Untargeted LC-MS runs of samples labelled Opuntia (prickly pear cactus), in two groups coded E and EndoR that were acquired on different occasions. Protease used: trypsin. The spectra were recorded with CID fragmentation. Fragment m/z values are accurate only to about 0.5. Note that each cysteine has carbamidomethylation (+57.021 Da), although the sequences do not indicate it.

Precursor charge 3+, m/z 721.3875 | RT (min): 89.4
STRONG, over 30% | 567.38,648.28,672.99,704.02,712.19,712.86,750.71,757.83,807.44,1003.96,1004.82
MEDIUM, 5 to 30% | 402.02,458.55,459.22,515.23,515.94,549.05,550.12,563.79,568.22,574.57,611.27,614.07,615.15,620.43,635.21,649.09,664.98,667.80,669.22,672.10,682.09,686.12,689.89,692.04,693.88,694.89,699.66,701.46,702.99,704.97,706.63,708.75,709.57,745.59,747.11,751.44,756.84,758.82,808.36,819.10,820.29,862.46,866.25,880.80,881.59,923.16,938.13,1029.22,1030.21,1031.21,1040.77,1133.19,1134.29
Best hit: DSHVPVLAPLPIGFAVFM[+15.9949]VH
Assignment confidence: 98%
Modifications: oxidation on M18
Monoisotopic mass: 2161.1394 Da
Precursor mass error: +0.6 ppm
Neutral mass: 2161.141 Da
Order taken from the database: D1-V4, P5-V6, L7-A8, F14-A15, M18-V19
Fragment matches: 402.02 [y3], 458.55 [b9++], 515.23 [b10++], 549.05 [y4], 550.12 [y4 isotope], 563.79 [b11++], 567.38 [y10++], 611.27 [b12-H2O++], 620.43 [b12++], 635.21 [b6], 648.28 [y5], 649.09 [y5 isotope], 672.10 [y12++], 757.83 [b15++], 807.44 [b16++], 819.10 [b8], 862.46 [y16++], 866.25 [y7], 880.80 [b17++], 923.16 [y8], 1003.96 [b19++], 1029.22 [b10], 1133.19 [y10], 1134.29 [y10 isotope]